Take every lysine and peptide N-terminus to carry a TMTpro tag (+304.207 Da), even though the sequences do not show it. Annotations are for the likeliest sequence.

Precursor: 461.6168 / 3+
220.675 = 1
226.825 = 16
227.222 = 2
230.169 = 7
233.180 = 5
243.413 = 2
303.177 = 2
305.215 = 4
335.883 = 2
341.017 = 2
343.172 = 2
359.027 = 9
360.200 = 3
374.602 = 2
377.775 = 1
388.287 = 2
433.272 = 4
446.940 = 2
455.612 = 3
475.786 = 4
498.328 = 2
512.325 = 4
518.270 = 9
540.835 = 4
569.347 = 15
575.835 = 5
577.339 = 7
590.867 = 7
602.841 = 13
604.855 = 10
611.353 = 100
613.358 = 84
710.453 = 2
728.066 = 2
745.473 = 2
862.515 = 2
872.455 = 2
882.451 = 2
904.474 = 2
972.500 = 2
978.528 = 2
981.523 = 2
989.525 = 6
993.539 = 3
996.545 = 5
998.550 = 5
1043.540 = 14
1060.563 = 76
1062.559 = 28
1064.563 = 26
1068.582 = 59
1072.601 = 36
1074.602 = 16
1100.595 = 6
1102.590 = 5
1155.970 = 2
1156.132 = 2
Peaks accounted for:
303.177: y3 +GAR
360.200: y4 +G
518.270: y6 +GT
475.786: y7 2+ +K
433.272: b1 +Q
512.325: b4 2+ +KGT
540.835: b5 2+ +G
569.347: b6 2+ +G
343.172: y4-NH3
455.612: precursor-H2O 3+
305.215: intact tag
Putative peptide: QKGTGGAR
Match probability: 90%
Alternative assignments: none in contention
Monoisotopic mass: 1381.8287 Da; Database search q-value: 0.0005; From protein: Large ribosomal subunit protein uL4 (rplD, P61061); Species: Bdellovibrio bacteriovorus; Observed mass: 1381.829 Da; Order not fixed by the main ion series: G3-T4, A7-R8

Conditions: The sample is from Bdellovibrio bacteriovorus HD100. Sample conditions: strain: HD100 and K-12 MG1655; material: cell pellet; genotype: wild type; medium: Ca/HEPES buffer. Peptides were produced with trypsin as the protease. The instrument was Orbitrap Fusion Lumos.